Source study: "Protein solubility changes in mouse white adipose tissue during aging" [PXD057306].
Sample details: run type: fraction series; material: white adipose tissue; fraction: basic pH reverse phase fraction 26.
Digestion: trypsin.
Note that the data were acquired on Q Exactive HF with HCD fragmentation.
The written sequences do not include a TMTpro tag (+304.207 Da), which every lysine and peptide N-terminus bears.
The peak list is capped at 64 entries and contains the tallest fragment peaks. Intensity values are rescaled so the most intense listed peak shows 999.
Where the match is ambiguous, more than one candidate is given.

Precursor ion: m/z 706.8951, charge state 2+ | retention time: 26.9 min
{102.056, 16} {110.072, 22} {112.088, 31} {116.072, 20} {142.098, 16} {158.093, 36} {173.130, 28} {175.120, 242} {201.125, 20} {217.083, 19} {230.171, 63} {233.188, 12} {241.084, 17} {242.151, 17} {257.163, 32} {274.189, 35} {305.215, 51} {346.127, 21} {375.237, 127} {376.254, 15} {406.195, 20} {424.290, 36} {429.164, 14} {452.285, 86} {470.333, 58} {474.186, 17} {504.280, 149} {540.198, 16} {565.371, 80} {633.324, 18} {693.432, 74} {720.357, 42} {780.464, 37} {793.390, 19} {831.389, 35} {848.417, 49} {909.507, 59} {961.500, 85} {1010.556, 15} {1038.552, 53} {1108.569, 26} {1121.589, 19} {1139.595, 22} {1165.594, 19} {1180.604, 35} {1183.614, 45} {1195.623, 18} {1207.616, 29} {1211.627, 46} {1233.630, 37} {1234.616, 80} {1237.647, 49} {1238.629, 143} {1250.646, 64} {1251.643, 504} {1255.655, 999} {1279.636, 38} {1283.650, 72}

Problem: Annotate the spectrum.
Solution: 175.120 [y1]; 504.280 [y4]; 375.237 [y3]; 452.285 [b1]; 961.500 [y8]; 565.371 [b2]; 693.432 [b3]; 909.507 [b5]; 1038.552 [b6]; 305.215 [whole tag]; 848.417 [y7]; 720.357 [y6]; 780.464 [b4]; 424.290 [a1]; 158.093 [y1-NH3]; 831.389 [y7-NH3]; 274.189 [y2]; 257.163 [y2-NH3]; 112.088 [Imm-R-NH3]; 1139.595 [b7]; 346.127 [int(SEE)]; 1121.589 [b7-H2O]; 633.324 [y5]; 474.186 [int(QSEE)]; 102.056 [Imm-E]; 1010.556 [a6]

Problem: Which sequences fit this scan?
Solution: FLQSEETVR
Est. probability: 99%
Other candidates: none found

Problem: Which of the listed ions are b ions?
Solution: b1, b2, b3, b4, b5, b6 and b7.

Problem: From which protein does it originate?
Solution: Seminal vesicle secretory protein 4 (Svs4, P18419), residues 28 to 36.

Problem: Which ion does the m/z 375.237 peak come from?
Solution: The signal at m/z 375.237 is annotated y3: the last 3 residues (TVR), charge 1+.

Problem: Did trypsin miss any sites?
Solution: None were missed.